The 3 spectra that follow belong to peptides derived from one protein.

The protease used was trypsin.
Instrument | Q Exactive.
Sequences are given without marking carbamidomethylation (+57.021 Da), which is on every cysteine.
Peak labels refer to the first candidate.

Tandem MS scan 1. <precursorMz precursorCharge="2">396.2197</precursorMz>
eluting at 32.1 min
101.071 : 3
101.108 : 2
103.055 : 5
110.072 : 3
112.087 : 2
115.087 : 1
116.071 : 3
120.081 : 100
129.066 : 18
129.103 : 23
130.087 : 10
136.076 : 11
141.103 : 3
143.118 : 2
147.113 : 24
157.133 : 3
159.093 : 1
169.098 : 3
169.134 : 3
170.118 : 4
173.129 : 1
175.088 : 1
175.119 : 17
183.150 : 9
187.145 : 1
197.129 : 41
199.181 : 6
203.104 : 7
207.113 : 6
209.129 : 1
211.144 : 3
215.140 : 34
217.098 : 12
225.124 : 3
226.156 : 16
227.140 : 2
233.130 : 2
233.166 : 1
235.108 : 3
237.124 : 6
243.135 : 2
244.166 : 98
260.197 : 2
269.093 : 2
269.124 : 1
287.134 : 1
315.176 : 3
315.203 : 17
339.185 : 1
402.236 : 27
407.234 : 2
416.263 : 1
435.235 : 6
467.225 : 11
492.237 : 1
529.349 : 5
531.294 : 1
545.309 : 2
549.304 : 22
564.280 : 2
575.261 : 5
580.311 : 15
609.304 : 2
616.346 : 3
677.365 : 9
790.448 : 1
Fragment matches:
ion	m/z
y1	147.113
y2	244.166
y3	315.203
y4	402.236
y5	549.304
b2	243.135
y1-H2O	129.103
y1-NH3	130.087
y2-H2O	226.156
y2-NH3	227.140
y5-H2O	531.294
b2-H2O	225.124
a2	215.140
internal AP-CO	141.103
internal AP	169.098
internal FS-CO	207.113
internal FS-H2O	217.098
internal FS	235.108
imm K	101.108
imm F	120.081
Ranked matches:
#1 EIFSAPK (confidence 99%)

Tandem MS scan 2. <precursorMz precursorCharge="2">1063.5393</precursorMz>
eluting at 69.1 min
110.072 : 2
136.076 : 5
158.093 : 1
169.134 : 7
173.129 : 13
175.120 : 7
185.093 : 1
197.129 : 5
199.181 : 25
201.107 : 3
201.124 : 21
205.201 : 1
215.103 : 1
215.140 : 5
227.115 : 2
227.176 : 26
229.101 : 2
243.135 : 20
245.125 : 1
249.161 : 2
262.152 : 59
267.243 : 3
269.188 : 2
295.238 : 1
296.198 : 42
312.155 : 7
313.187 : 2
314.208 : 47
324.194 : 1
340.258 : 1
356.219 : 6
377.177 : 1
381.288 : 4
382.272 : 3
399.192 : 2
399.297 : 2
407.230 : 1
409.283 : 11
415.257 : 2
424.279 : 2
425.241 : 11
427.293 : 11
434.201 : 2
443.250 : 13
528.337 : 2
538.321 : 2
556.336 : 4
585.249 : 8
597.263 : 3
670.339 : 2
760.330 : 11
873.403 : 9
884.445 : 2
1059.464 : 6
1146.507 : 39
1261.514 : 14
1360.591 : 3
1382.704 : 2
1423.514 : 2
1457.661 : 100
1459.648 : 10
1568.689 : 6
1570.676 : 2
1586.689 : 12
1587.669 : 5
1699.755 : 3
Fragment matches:
ion	m/z
y1	175.120
y2	262.152
y3	377.177
y4	434.201
y5	597.263
y6	760.330
y7	873.403
y9	1059.464
y10	1146.507
y11	1261.514
y12	1360.591
y13	1457.661
y14	1586.689
y15	1699.755
b2	227.176
b3	314.208
b4	427.293
y1-NH3	158.093
y2-NH3	245.125
y14-H2O	1568.689
b3-H2O	296.198
b4-H2O	409.283
a2	199.181
a4	399.297
internal PV-CO	169.134
internal IS-CO	173.129
internal PV	197.129
internal IS	201.124
internal VD	215.103
internal LE-CO	215.140
internal LE	243.135
internal PVD	312.155
internal LLE	356.219
internal SLLE	443.250
internal PVDSGE	585.249
imm Y	136.076
Ranked matches:
#1 LISLLEPVDSGEIYYGDSR (confidence 99%)

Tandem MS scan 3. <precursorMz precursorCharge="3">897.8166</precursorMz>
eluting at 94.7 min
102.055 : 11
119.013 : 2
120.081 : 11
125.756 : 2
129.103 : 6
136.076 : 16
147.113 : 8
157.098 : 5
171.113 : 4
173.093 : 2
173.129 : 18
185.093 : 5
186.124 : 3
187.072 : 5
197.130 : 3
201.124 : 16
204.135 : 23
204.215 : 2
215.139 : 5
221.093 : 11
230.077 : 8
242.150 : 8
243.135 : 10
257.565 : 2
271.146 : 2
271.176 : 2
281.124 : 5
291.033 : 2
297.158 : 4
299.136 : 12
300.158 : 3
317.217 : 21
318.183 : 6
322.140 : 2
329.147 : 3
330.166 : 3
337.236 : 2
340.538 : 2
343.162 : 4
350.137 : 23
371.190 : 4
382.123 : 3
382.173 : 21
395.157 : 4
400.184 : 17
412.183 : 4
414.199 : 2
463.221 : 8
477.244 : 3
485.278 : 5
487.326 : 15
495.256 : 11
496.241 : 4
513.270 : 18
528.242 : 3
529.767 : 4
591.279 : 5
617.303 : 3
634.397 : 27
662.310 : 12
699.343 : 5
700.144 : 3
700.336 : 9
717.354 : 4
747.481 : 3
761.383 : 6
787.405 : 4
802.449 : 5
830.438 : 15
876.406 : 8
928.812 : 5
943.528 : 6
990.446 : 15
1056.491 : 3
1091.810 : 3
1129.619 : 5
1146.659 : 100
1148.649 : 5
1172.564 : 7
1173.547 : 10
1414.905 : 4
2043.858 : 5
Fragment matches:
ion	m/z
y1	147.113
y2	204.135
y3	317.217
y5	487.326
y6	634.397
y7	747.481
y11	1146.659
b2	221.093
b3	350.137
b4	463.221
b5	591.279
b6	662.310
b7	761.383
b8	876.406
b9	990.446
y1-H2O	129.103
y2-H2O	186.124
y11-NH3	1129.619
b11-H2O	1172.564
b11-NH3	1173.547
a3	322.140
internal PS-CO	157.098
internal AV	171.113
internal IS-CO	173.129
internal PS	185.093
internal GE	187.072
internal TI-H2O	197.130
internal IS	201.124
internal TI	215.139
internal DN	230.077
internal LQ	242.150
internal EL	243.135
internal PSN-H2O	281.124
internal PSN	299.136
internal GEL	300.158
internal IFG	318.183
internal VDN	329.147
internal SLE	330.166
internal DNI	343.162
internal ELQ	371.190
internal AVDN	400.184
internal QAVD	414.199
internal PSNTI	513.270
imm E	102.055
imm F	120.081
imm Y	136.076
Ranked matches:
#1 YGELQAVDNISLEIPSNTIFGIIGK (confidence 99%)

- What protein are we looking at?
  ABC transporter domain-containing protein (HMPREF9195_00534, A0AA87NTI2, Treponema medium).

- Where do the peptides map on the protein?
  YGELQAVDNISLEIPSNTIFGIIGK (11-35), LISLLEPVDSGEIYYGDSR (46-64), EIFSAPK (223-229).

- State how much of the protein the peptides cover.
  Of the 333 residues in the protein, the peptides cover 51, or 15%.